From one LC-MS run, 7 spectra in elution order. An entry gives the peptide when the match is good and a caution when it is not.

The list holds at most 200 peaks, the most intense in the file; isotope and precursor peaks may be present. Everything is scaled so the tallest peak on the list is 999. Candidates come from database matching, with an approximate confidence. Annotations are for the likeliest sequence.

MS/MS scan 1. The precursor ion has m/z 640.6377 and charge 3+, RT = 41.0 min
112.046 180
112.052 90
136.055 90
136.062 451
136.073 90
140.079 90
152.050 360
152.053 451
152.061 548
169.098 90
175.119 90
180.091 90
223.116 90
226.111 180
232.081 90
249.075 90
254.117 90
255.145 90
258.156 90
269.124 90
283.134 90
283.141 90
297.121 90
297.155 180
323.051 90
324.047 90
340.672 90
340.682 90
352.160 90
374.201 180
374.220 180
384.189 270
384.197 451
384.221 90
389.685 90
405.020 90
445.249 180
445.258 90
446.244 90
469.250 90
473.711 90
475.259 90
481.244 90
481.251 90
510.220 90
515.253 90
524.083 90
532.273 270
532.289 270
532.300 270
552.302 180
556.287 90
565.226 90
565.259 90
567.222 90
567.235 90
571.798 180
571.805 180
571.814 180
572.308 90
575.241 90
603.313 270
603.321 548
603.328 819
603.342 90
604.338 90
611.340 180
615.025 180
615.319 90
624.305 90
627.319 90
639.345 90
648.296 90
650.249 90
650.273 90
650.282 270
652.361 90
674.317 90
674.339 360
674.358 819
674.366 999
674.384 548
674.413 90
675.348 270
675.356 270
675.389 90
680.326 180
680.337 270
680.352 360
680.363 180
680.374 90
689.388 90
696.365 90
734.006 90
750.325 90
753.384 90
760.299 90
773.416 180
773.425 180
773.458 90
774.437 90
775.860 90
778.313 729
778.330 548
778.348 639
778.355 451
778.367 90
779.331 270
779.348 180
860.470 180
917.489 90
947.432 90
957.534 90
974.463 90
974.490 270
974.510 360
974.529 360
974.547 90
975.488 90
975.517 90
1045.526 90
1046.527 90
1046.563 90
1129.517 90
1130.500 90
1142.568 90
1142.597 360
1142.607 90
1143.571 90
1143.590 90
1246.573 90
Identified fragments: y1 +R (175.119), y4 +GAA (374.220), y5 +A (445.249), y6 +S (532.289), y7 +A (603.321), y8 +A (674.358), y9 +V (773.425), y10 +S (860.470), y11 +G (917.489), y12 +G (974.510), y13 +A (1045.526), y14 +P (1142.597), y14++ (571.798), b2 +RT (258.156), b6 (650.273), b7 +Q (778.330), b9++ +PA (473.711), b13 (1246.573), y6-NH3 (515.253), y15-NH3++ (627.319), b4-H3PO4 (384.197), b5-H3PO4 (481.251), b7-H3PO4 (680.352), b7-H3PO4++ (340.682), b18-H3PO4++ (753.384), a7 (750.325), internal PAGG (283.141), internal PAQ (297.155), y13 iso1 (1046.527), y14 iso1 (1143.590)
Proposed peptide: RTGS[Phospho]PAQPAGGSVAASAGAAR, probability 0.95

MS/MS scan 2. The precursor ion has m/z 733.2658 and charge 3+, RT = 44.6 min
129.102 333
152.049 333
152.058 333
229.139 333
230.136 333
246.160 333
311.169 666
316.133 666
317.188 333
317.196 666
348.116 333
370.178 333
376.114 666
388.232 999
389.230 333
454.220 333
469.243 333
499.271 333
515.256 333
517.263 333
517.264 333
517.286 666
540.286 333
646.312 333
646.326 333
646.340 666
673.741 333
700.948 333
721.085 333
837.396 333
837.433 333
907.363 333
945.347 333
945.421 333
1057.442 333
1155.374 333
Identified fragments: y2 +AR (246.160), y3 +A (317.196), y4 +A (388.232), y5 +E (517.264), y6 +E (646.312), b4 (515.256), y5-H2O (499.271), b3-H2O (311.169), b10-H3PO4 (1057.442)
Proposed peptide: AKEWADS[Phospho]DGDDS[Phospho]DEEAAAR, probability 0.90

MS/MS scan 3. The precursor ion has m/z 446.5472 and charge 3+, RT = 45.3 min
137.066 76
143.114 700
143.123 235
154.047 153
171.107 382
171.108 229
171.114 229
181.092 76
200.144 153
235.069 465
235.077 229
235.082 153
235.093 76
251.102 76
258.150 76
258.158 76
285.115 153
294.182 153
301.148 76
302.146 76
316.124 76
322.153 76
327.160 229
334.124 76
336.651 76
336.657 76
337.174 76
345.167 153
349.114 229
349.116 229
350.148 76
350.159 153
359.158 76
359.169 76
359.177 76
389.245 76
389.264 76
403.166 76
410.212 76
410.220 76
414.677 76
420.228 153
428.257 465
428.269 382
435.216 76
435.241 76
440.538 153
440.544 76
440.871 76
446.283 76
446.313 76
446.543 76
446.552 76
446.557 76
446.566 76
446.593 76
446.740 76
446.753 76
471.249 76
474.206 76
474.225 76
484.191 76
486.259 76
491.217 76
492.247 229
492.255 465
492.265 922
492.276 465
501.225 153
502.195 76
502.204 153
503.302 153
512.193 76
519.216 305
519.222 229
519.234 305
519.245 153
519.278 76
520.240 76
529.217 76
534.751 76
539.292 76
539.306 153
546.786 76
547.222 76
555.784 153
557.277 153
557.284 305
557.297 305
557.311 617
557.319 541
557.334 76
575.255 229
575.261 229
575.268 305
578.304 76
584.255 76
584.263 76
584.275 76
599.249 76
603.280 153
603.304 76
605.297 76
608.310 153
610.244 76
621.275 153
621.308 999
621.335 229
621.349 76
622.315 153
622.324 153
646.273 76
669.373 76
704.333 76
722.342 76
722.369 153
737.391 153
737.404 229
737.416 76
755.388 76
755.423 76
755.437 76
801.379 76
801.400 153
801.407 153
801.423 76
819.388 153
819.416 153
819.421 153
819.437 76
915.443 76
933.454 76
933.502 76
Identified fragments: y2 +M[Oxidation]R (322.153), y3 +L (435.241), y4 +G (492.265), y5 +E (621.308), y6 +T (722.369), y7 +P (819.416), y7++ (410.212), y8 +N (933.454), y10++ +SM[Oxidation] (584.255), b2 +AV (171.114), b3 +S (258.150), b5 +M[Oxidation]N (519.222), y2-CH4SO (258.158), y4-CH4SO (428.269), y5-CH4SO (557.311), y5-H2O (603.280), y5-H2O++ (302.146), y6-H2O (704.333), y7-H2O (801.400), y8-H2O (915.443), y10-H2O++ (575.255), b5-H2O (501.225), b5-NH3 (502.195), b6-NH3 (599.249), precursor-H2O+++ (440.544), precursor+++ (446.552), y5 iso1 (622.315)
Proposed peptide: AVSM[Oxidation]NPTEGLM[Oxidation]R, probability 0.99

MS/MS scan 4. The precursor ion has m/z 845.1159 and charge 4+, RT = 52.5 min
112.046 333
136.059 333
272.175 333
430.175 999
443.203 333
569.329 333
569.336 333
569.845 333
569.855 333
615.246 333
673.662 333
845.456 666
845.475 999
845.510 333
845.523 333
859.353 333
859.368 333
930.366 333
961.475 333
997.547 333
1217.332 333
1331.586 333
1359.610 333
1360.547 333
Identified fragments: y2 +PR (272.175), y10++ (569.329), b4 (443.203), b6 +DG (615.246), b9 +EDA (930.366)
Proposed peptide: NRGDDGEDADENAPS[Phospho]DEEEDPNSNAILRPR, probability 0.55

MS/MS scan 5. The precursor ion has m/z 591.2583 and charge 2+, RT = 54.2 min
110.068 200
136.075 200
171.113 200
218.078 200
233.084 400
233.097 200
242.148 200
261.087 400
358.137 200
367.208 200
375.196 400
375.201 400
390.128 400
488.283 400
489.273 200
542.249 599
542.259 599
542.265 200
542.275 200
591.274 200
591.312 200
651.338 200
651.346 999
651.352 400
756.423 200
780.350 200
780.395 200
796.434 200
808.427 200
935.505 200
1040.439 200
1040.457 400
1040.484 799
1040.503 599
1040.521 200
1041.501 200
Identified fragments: y3 +AER (375.201), y4 +I (488.283), y5 +Y (651.346), y6 +E (780.395), b7-H3PO4 (780.350), precursor-H3PO4++ (542.259), imm. Y (136.075)
Proposed peptide: AS[Phospho]YEYIAER, probability 0.98

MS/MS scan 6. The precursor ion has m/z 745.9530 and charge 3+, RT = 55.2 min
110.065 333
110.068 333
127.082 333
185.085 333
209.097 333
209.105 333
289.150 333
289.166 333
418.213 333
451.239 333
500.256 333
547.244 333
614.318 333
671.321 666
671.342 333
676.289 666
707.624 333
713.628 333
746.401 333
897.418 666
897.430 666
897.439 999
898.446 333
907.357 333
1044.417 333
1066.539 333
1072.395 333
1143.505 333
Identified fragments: y3 +GGR (289.166), y4 +E (418.213), y5 +E (547.244), y6 +E (676.289), b2 +HA (209.105), b4 +LE (451.239), b6 +YG (671.321), b8 +PE (897.418), imm. H (110.068)
Proposed peptide: HALEYGPEVS[Phospho]S[Phospho]DDEEEGGR, probability 0.90

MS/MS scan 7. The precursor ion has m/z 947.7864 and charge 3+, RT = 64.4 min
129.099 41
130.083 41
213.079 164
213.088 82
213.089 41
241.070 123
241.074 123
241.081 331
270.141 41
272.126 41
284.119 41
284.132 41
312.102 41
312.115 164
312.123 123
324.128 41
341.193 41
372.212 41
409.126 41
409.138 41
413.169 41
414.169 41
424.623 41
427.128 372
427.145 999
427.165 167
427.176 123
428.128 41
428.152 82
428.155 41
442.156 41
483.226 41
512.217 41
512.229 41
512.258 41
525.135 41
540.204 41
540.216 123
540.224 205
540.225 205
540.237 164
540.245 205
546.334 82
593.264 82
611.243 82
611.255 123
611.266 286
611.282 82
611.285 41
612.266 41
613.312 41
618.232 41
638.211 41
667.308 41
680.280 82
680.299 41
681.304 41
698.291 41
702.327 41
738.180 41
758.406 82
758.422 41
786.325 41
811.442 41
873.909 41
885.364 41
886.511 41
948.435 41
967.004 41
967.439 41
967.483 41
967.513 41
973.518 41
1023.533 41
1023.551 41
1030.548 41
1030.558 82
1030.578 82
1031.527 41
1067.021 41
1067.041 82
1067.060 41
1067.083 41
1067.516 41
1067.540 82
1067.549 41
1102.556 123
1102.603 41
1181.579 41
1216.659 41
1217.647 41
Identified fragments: y5 (546.334), y7 +PD (758.406), y8 +K (886.511), y9 +S (973.518), y10 +G (1030.558), y12 +SV (1216.659), y20++ (1023.533), y21++ +S (1067.041), y22++ +A (1102.556), b4 (525.135), b5 +L (638.211), b2-H3PO4 (241.081), b3-H3PO4 (312.123), b4-H3PO4 (427.145), b5-H3PO4 (540.225), b6-H3PO4 (611.266), b7-H3PO4 (698.291), internal AEA (272.126), internal PDAE (413.169), b6-H3PO4 iso1 (612.266)
Proposed peptide: [Acetyl]-S[Phospho]EADLASLSVEDSQASVGSKPDAEAKK, probability 0.90

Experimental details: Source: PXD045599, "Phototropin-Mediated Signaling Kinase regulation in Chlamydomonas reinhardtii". The sample derives from Chlamydomonas reinhardtii. Peptides were generated by digestion with trypsin. Measurements were performed with TripleTOF 5600 as the instrument.